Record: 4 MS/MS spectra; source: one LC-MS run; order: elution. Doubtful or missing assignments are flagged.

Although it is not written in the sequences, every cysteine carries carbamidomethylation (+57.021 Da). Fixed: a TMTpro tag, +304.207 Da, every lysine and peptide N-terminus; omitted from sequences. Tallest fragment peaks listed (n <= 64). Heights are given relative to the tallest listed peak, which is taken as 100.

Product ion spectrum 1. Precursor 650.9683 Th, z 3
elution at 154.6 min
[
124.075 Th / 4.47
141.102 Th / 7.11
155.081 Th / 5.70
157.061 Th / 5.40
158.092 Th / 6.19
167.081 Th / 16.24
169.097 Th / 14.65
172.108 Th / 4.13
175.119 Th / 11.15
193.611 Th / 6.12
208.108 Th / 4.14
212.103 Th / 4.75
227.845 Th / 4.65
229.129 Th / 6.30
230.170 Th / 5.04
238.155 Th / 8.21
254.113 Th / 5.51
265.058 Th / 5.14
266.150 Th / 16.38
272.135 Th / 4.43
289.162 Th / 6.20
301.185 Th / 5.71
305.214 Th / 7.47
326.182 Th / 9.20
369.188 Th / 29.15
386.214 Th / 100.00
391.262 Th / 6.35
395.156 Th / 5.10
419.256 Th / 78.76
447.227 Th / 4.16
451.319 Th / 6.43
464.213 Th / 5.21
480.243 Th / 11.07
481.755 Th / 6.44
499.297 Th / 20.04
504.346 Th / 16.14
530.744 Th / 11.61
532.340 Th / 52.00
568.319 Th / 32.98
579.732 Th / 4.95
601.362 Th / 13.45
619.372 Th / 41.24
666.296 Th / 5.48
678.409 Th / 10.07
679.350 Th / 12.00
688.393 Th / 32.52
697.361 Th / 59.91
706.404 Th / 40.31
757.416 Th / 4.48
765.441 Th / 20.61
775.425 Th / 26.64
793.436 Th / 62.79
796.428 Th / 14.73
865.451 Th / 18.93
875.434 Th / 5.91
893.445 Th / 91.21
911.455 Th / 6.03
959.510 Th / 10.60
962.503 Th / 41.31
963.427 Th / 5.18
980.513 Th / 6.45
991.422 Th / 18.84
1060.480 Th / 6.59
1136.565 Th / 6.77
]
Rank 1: NISSSPS[Phospho]VES[Phospho]LPGGR
Probability: 0.99
Explained peaks:
[
124.075 Th / 4.47 [?]
141.102 Th / 7.11 [?]
155.081 Th / 5.70 [internal PG]
157.061 Th / 5.40 [?]
158.092 Th / 6.19 [y1-17]
167.081 Th / 16.24 [?]
169.097 Th / 14.65 [?]
172.108 Th / 4.13 [?]
175.119 Th / 11.15 [y1]
193.611 Th / 6.12 [y4(2+)]
208.108 Th / 4.14 [?]
212.103 Th / 4.75 [internal PGG]
227.845 Th / 4.65 [?]
229.129 Th / 6.30 [?]
230.170 Th / 5.04 [?]
238.155 Th / 8.21 [?]
254.113 Th / 5.51 [?]
265.058 Th / 5.14 [internal PS[Phospho]]
266.150 Th / 16.38 [?]
272.135 Th / 4.43 [y3-17]
289.162 Th / 6.20 [y3]
301.185 Th / 5.71 [?]
305.214 Th / 7.47 [intact tag]
326.182 Th / 9.20 [?]
369.188 Th / 29.15 [y4-17]
386.214 Th / 100.00 [y4]
391.262 Th / 6.35 [a1]
395.156 Th / 5.10 [?]
419.256 Th / 78.76 [b1]
447.227 Th / 4.16 [?]
451.319 Th / 6.43 [?]
464.213 Th / 5.21 [?]
480.243 Th / 11.07 [?]
481.755 Th / 6.44 [?]
499.297 Th / 20.04 [y5]
504.346 Th / 16.14 [a2]
530.744 Th / 11.61 [y10-98(2+)]
532.340 Th / 52.00 [b2]
568.319 Th / 32.98 [y6-98]
579.732 Th / 4.95 [y10(2+)]
601.362 Th / 13.45 [b3-18]
619.372 Th / 41.24 [b3]
666.296 Th / 5.48 [y6]
678.409 Th / 10.07 [a4]
679.350 Th / 12.00 [?]
688.393 Th / 32.52 [b4-18]
697.361 Th / 59.91 [y7-98]
706.404 Th / 40.31 [b4]
757.416 Th / 4.48 [?]
765.441 Th / 20.61 [a5]
775.425 Th / 26.64 [b5-18]
793.436 Th / 62.79 [b5]
796.428 Th / 14.73 [y8-98]
865.451 Th / 18.93 [?]
875.434 Th / 5.91 [?]
893.445 Th / 91.21 [?]
911.455 Th / 6.03 [?]
959.510 Th / 10.60 [b7-98]
962.503 Th / 41.31 [?]
963.427 Th / 5.18 [y9-98]
980.513 Th / 6.45 [?]
991.422 Th / 18.84 [?]
1060.480 Th / 6.59 [y10-98]
1136.565 Th / 6.77 [?]
]

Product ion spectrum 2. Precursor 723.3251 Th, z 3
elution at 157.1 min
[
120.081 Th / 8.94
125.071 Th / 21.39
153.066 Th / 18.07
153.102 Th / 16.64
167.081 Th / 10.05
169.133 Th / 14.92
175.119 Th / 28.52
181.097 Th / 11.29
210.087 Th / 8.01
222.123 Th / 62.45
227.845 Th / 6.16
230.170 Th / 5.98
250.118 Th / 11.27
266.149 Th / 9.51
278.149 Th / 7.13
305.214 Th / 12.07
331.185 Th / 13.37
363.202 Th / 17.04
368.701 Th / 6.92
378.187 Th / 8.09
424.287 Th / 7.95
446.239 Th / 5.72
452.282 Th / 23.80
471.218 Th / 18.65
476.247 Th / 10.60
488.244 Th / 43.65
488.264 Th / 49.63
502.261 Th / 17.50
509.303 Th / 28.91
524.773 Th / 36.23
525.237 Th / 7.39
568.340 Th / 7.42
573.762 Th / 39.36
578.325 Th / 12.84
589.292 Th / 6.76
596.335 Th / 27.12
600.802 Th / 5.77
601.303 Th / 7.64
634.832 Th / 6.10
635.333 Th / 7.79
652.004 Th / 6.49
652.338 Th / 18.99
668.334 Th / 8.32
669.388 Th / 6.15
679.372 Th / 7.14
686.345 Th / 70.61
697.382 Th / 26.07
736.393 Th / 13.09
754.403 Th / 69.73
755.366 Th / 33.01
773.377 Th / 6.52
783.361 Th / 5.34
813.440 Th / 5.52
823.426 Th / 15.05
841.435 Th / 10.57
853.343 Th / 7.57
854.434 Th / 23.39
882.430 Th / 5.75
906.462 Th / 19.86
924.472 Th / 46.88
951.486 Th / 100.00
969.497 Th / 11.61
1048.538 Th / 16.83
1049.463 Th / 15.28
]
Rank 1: FGSTGST[Phospho]PPVS[Phospho]PTPSER
Probability: 0.95
Explained peaks:
[
120.081 Th / 8.94 [imm. F]
125.071 Th / 21.39 [?]
153.066 Th / 18.07 [?]
153.102 Th / 16.64 [?]
167.081 Th / 10.05 [?]
169.133 Th / 14.92 [?]
175.119 Th / 28.52 [y1]
181.097 Th / 11.29 [?]
210.087 Th / 8.01 [?]
222.123 Th / 62.45 [?]
227.845 Th / 6.16 [?]
230.170 Th / 5.98 [?]
250.118 Th / 11.27 [?]
266.149 Th / 9.51 [?]
278.149 Th / 7.13 [?]
305.214 Th / 12.07 [intact tag]
331.185 Th / 13.37 [?]
363.202 Th / 17.04 [?]
368.701 Th / 6.92 [?]
378.187 Th / 8.09 [y7-98(2+)]
424.287 Th / 7.95 [a1]
446.239 Th / 5.72 [?]
452.282 Th / 23.80 [b1]
471.218 Th / 18.65 [y4-17]
476.247 Th / 10.60 [y9-98(2+)]
488.244 Th / 43.65 [y4]
488.264 Th / 49.63 [?]
502.261 Th / 17.50 [?]
509.303 Th / 28.91 [b2]
524.773 Th / 36.23 [y10-98(2+)]
525.237 Th / 7.39 [y9(2+)]
568.340 Th / 7.42 [a3]
573.762 Th / 39.36 [y10(2+)]
578.325 Th / 12.84 [b3-18]
589.292 Th / 6.76 [y5]
596.335 Th / 27.12 [b3]
600.802 Th / 5.77 [?]
601.303 Th / 7.64 [?]
634.832 Th / 6.10 [?]
635.333 Th / 7.79 [?]
652.004 Th / 6.49 [?]
652.338 Th / 18.99 [?]
668.334 Th / 8.32 [y6-18]
669.388 Th / 6.15 [a4]
679.372 Th / 7.14 [b4-18]
686.345 Th / 70.61 [y6]
697.382 Th / 26.07 [b4]
736.393 Th / 13.09 [b5-18]
754.403 Th / 69.73 [b5]
755.366 Th / 33.01 [y7-98]
773.377 Th / 6.52 [?]
783.361 Th / 5.34 [?]
813.440 Th / 5.52 [a6]
823.426 Th / 15.05 [b6-18]
841.435 Th / 10.57 [b6]
853.343 Th / 7.57 [y7]
854.434 Th / 23.39 [y8-98]
882.430 Th / 5.75 [?]
906.462 Th / 19.86 [?]
924.472 Th / 46.88 [b7-98]
951.486 Th / 100.00 [y9-98]
969.497 Th / 11.61 [?]
1048.538 Th / 16.83 [y10-98]
1049.463 Th / 15.28 [y9]
]

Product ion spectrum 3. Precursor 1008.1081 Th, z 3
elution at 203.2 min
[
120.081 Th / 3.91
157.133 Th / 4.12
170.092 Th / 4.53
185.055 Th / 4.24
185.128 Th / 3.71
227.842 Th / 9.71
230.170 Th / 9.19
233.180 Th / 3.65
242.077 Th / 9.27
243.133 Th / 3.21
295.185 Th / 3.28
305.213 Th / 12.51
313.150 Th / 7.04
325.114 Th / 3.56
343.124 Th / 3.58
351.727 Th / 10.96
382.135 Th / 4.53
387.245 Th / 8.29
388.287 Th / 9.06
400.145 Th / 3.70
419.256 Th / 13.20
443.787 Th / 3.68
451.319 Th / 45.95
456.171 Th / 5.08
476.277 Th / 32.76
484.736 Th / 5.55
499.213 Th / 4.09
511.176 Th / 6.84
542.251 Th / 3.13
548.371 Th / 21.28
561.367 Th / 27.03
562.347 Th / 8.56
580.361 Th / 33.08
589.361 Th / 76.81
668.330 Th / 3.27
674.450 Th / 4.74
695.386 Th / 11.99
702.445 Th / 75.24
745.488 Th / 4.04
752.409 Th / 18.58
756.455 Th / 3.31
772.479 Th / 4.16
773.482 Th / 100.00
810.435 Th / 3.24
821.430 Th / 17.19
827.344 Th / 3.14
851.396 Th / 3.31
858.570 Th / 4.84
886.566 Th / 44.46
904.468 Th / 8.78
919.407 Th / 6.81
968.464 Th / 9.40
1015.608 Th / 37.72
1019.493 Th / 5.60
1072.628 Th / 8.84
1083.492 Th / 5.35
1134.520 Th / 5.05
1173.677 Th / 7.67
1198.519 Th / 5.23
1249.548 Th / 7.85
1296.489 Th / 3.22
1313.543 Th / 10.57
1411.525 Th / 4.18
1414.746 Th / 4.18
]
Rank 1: NGILAIEGTGS[Phospho]DVDDDM[Oxidation]S[Phospho]GDEK
Probability: 0.95
Explained peaks:
[
120.081 Th / 3.91 [?]
157.133 Th / 4.12 [internal LA-28]
170.092 Th / 4.53 [?]
185.055 Th / 4.24 [?]
185.128 Th / 3.71 [internal LA]
227.842 Th / 9.71 [?]
230.170 Th / 9.19 [?]
233.180 Th / 3.65 [?]
242.077 Th / 9.27 [?]
243.133 Th / 3.21 [internal IE]
295.185 Th / 3.28 [?]
305.213 Th / 12.51 [intact tag]
313.150 Th / 7.04 [?]
325.114 Th / 3.56 [?]
343.124 Th / 3.58 [?]
351.727 Th / 10.96 [?]
382.135 Th / 4.53 [?]
387.245 Th / 8.29 [?]
388.287 Th / 9.06 [?]
400.145 Th / 3.70 [?]
419.256 Th / 13.20 [b1]
443.787 Th / 3.68 [?]
451.319 Th / 45.95 [y1]
456.171 Th / 5.08 [?]
476.277 Th / 32.76 [b2]
484.736 Th / 5.55 [y6-98(2+)]
499.213 Th / 4.09 [?]
511.176 Th / 6.84 [?]
542.251 Th / 3.13 [y7-98(2+)]
548.371 Th / 21.28 [?]
561.367 Th / 27.03 [a3]
562.347 Th / 8.56 [y2-18]
580.361 Th / 33.08 [y2]
589.361 Th / 76.81 [b3]
668.330 Th / 3.27 [?]
674.450 Th / 4.74 [a4]
695.386 Th / 11.99 [y3]
702.445 Th / 75.24 [b4]
745.488 Th / 4.04 [a5]
752.409 Th / 18.58 [y4]
756.455 Th / 3.31 [b5-17]
772.479 Th / 4.16 [?]
773.482 Th / 100.00 [b5]
810.435 Th / 3.24 [?]
821.430 Th / 17.19 [y5-98]
827.344 Th / 3.14 [?]
851.396 Th / 3.31 [?]
858.570 Th / 4.84 [a6]
886.566 Th / 44.46 [b6]
904.468 Th / 8.78 [?]
919.407 Th / 6.81 [y5]
968.464 Th / 9.40 [y6-98]
1015.608 Th / 37.72 [b7]
1019.493 Th / 5.60 [?]
1072.628 Th / 8.84 [b8]
1083.492 Th / 5.35 [y7-98]
1134.520 Th / 5.05 [?]
1173.677 Th / 7.67 [b9]
1198.519 Th / 5.23 [y8-98]
1249.548 Th / 7.85 [?]
1296.489 Th / 3.22 [y8]
1313.543 Th / 10.57 [y9-98]
1411.525 Th / 4.18 [y9]
1414.746 Th / 4.18 [b12-98]
]

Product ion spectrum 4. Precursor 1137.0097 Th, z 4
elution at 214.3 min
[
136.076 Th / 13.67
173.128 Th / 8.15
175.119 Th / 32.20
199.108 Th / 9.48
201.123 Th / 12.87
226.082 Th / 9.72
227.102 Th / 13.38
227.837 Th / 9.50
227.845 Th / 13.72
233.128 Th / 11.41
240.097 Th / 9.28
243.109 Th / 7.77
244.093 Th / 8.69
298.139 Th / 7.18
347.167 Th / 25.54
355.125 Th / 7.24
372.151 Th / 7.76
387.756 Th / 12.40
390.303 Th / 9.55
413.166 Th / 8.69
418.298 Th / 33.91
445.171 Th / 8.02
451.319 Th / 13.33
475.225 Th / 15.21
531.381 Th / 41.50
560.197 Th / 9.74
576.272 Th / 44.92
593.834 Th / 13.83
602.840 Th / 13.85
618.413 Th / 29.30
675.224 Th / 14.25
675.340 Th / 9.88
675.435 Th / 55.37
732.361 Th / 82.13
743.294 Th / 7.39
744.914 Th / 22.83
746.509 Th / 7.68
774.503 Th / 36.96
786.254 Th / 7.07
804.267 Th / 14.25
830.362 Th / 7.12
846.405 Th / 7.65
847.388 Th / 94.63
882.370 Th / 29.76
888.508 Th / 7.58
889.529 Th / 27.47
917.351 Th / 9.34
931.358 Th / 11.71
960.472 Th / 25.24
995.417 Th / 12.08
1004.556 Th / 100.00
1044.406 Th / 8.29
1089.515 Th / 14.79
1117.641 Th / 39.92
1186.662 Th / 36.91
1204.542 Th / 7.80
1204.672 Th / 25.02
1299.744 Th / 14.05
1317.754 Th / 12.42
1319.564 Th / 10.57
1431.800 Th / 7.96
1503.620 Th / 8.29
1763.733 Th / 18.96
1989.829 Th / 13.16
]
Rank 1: LLSGVDDISINGVENQDQQEPEPYS[Phospho]DDDEINGVTQGDR
Probability: 0.75
Runners-up: LLSGVDDISINGVENQDQQEPEPY[Phospho]SDDDEINGVTQGDR, probability 0.15
Explained peaks (best match):
[
136.076 Th / 13.67 [imm. Y]
173.128 Th / 8.15 [internal LS-28]
175.119 Th / 32.20 [y1]
199.108 Th / 9.48 [internal EP-28]
201.123 Th / 12.87 [internal LS]
226.082 Th / 9.72 [internal EN-18]
227.102 Th / 13.38 [internal EP]
227.837 Th / 9.50 [?]
227.845 Th / 13.72 [?]
233.128 Th / 11.41 [?]
240.097 Th / 9.28 [?]
243.109 Th / 7.77 [internal NQ]
244.093 Th / 8.69 [internal EN]
298.139 Th / 7.18 [?]
347.167 Th / 25.54 [y3]
355.125 Th / 7.24 [?]
372.151 Th / 7.76 [internal ENQ]
387.756 Th / 12.40 [?]
390.303 Th / 9.55 [a1]
413.166 Th / 8.69 [?]
418.298 Th / 33.91 [b1]
445.171 Th / 8.02 [?]
451.319 Th / 13.33 [?]
475.225 Th / 15.21 [y4]
531.381 Th / 41.50 [b2]
560.197 Th / 9.74 [?]
576.272 Th / 44.92 [y5]
593.834 Th / 13.83 [?]
602.840 Th / 13.85 [?]
618.413 Th / 29.30 [b3]
675.224 Th / 14.25 [?]
675.340 Th / 9.88 [y6]
675.435 Th / 55.37 [b4]
732.361 Th / 82.13 [y7]
743.294 Th / 7.39 [?]
744.914 Th / 22.83 [?]
746.509 Th / 7.68 [a5]
774.503 Th / 36.96 [b5]
786.254 Th / 7.07 [?]
804.267 Th / 14.25 [?]
830.362 Th / 7.12 [?]
846.405 Th / 7.65 [y8]
847.388 Th / 94.63 [?]
882.370 Th / 29.76 [?]
888.508 Th / 7.58 [?]
889.529 Th / 27.47 [b6]
917.351 Th / 9.34 [?]
931.358 Th / 11.71 [?]
960.472 Th / 25.24 [?]
995.417 Th / 12.08 [?]
1004.556 Th / 100.00 [b7]
1044.406 Th / 8.29 [?]
1089.515 Th / 14.79 [?]
1117.641 Th / 39.92 [b8]
1186.662 Th / 36.91 [b9-18]
1204.542 Th / 7.80 [?]
1204.672 Th / 25.02 [b9]
1299.744 Th / 14.05 [b10-18]
1317.754 Th / 12.42 [b10]
1319.564 Th / 10.57 [?]
1431.800 Th / 7.96 [b11]
1503.620 Th / 8.29 [?]
1763.733 Th / 18.96 [?]
1989.829 Th / 13.16 [?]
]

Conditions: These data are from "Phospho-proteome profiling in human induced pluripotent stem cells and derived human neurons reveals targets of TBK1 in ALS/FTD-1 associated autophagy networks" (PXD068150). The sample under study is from Homo sapiens. The study identifies TBK1 phosphorylation targets linked to ALS/FTD by comparing isogenic induced pluripotent stem cell lines with different TBK1 genotypes, both as proliferating stem cells and as induced excitatory neurons. Samples were multiplexed with TMTpro 18-plex labels and analysed by phosphoproteomics normalised to protein abundance. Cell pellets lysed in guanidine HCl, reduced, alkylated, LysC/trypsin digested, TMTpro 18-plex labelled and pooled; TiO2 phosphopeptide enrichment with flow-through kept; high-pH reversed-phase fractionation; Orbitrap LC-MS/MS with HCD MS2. Experimental condition: method: TMTpro 18-plex, Orbitrap HCD MS2. Cleavage enzyme: trypsin. Fragmentation by HCD.